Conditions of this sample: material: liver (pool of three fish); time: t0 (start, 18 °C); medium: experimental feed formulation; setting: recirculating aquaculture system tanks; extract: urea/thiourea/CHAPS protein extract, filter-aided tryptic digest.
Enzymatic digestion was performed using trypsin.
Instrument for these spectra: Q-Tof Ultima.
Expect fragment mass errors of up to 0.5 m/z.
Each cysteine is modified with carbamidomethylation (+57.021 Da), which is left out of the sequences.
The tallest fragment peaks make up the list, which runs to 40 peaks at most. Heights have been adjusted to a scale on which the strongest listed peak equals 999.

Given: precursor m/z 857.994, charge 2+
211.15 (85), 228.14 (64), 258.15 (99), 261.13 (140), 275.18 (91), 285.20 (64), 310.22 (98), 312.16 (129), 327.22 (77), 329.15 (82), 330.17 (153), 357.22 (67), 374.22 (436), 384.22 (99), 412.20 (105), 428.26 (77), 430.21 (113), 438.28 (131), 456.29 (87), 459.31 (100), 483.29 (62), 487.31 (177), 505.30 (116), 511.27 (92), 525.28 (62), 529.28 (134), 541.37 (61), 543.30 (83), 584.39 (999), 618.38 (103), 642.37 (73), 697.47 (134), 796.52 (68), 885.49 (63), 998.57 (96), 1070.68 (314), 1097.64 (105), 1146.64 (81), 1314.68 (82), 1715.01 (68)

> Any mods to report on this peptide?
Negative.

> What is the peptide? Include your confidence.
KLDVLSNDLVINMLK
Chance of being right: 99%

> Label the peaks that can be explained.
329.15 is a_3 | 357.22 is b_3 | 374.22 is y_3-NH3 | 428.26 is a_4 | 438.28 is b_4-H2O | 456.29 is b_4 | 487.31 is y_4-H2O | 505.30 is y_4 | 541.37 is a_5 | 618.38 is y_5 | 885.49 is b_8 | 998.57 is b_9 | 1097.64 is b_10 | 1146.64 is y_10

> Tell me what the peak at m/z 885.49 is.
The ion b_8 gives the peak at m/z 885.49; it corresponds to the first 8 residues (KLDVLSND), charge 1+.

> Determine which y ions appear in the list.
y4, y5 and y10.

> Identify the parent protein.
Fructose-1,6-bisphosphatase 1 (fbp1b, A0A671VE97), residues 73 to 87.

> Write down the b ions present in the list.
b3, b4, b8, b9 and b10.